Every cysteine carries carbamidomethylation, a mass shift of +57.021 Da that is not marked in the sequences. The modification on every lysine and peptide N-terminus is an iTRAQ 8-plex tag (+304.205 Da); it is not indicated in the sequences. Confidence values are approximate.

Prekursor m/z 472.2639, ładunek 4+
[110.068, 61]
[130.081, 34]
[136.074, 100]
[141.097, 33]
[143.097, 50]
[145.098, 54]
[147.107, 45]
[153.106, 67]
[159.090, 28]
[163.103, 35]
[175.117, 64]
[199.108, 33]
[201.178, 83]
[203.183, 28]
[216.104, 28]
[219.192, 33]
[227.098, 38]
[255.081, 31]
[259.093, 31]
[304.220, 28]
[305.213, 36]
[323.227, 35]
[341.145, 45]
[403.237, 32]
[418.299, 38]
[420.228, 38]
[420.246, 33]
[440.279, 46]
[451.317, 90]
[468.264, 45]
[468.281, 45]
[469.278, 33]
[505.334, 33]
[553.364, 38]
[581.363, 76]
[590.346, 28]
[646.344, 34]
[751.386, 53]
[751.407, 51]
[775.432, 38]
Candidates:
1) LGDQGHFVDPLIDR: 90%
Modified residues: only the fixed ones
Chemical formula: C77[13C]7H132N23[15N]O25
Calculated monoisotopic mass: 1885.0001 Da
Precursor error: +14.0 ppm
Explained intensity: 13%
Bonds covered: 5 of 13
Peak labels: y1 175.117 | cleaved tag 305.213 | y3 403.237 | b1 418.299 | b3 590.346 | b5 775.432

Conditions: The sample was prepared from Arachis hypogaea. Digested with trypsin. The experiment used TripleTOF 5600 as its mass spectrometer.